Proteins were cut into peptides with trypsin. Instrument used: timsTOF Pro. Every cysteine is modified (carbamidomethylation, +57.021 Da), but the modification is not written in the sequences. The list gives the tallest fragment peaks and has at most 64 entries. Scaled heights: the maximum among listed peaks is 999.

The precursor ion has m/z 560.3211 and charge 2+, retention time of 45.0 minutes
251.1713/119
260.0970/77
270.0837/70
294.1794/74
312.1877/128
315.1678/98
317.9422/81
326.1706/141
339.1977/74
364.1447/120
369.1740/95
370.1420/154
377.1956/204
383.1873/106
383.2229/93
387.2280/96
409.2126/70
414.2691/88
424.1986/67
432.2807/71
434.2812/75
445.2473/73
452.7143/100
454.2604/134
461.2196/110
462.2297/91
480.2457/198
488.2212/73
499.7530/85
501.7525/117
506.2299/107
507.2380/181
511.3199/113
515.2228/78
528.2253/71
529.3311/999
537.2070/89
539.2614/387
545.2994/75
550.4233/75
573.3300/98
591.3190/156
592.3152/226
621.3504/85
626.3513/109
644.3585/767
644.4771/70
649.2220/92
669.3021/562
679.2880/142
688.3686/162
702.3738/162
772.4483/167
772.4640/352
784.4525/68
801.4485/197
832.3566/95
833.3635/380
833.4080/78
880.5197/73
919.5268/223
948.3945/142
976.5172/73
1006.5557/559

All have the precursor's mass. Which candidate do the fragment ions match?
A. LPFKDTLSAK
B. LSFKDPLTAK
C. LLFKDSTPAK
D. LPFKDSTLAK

Answer: B, LSFKDPLTAK. Matching b and y ions: 2 for A, 9 for B, 1 for C and 3 for D.

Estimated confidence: very strong
Ion assignments:
y5: 529.3311
y6: 644.3585
y9: 1006.5557
y7: 772.4640
y8: 919.5268
b7: 801.4485
b6: 688.3686
b5: 591.3190
internal DPL: 326.1706
y5-H2O: 511.3199
y6-H2O: 626.3513
y4-H2O: 414.2691
y4: 432.2807